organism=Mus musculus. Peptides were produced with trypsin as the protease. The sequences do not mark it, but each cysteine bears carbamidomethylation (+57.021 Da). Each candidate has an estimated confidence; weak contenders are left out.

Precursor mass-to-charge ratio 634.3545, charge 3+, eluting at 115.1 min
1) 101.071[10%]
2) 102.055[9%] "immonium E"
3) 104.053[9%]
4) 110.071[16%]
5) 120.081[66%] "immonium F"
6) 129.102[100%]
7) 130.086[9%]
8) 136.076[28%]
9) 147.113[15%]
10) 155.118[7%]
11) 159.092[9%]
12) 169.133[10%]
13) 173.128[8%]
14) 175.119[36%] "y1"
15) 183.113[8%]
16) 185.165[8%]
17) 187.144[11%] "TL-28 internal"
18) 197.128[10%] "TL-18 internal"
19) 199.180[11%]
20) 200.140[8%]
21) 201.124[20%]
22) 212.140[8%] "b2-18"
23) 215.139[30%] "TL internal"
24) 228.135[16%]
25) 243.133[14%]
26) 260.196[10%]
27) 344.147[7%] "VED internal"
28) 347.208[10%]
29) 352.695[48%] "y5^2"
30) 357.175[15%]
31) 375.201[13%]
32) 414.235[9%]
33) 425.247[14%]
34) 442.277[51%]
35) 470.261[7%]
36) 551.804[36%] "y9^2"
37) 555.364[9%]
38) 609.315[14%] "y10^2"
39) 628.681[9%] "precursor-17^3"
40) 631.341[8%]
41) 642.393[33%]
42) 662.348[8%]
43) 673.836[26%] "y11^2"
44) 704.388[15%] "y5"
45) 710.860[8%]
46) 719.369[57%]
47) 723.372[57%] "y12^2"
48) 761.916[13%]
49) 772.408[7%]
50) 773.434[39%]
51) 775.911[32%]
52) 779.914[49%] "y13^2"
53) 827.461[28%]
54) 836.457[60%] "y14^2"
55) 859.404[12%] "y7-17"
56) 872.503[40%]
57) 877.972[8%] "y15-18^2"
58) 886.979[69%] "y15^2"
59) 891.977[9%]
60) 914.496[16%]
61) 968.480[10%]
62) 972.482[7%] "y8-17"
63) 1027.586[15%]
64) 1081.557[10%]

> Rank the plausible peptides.
1. KTLLVEDILGDERFPR (prob. 0.99)

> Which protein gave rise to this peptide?
cAMP and cAMP-inhibited cGMP 3',5'-cyclic phosphodiesterase 10A (Pde10a, Q8CA95), residues 164 to 179; number of other genes with the same peptide: 1.